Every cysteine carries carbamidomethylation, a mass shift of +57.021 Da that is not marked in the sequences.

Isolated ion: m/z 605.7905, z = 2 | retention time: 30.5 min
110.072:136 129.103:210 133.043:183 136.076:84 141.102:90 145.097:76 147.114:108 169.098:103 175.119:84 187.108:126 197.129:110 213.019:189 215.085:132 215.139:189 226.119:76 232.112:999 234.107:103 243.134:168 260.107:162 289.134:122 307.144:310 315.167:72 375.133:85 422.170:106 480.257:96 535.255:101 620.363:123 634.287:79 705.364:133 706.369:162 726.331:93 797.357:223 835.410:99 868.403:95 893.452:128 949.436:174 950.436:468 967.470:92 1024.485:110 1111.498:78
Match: VSGAVYWGDEK
Conf.: 0.99
Formula: C55H79N13O18
Calculated mass: 1209.5666 Da
Mass error: -0.1 ppm
Matched intensity: 32%
Backbone bonds with an ion: 7 of 10
Protein: sphinganine-1-phosphate aldolase (sgpl1, A0A2R8Q3N8)
Location: 143-153
Precursor neutral mass: 1209.566 Da
Order taken from the database: W7-E10
Explained peaks: [(950.44, "y8-NH3"), (797.36, "y6"), (129.10, "y1-H2O"), (949.44, "y8-H2O"), (187.11, "b2"), (1024.49, "y9"), (147.11, "y1"), (169.10, "b2-H2O"), (967.47, "y8"), (136.08, "imm(Y)"), (634.29, "y5"), (1111.50, "y10"), (226.12, "b3-H2O"), (315.17, "b4")]

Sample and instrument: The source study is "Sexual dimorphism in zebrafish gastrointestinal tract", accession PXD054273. The sample is from Danio rerio. Sample conditions: material: gastrointestinal tract. The peptides come from proteins digested with trypsin. These are HCD spectra acquired on Q Exactive HF.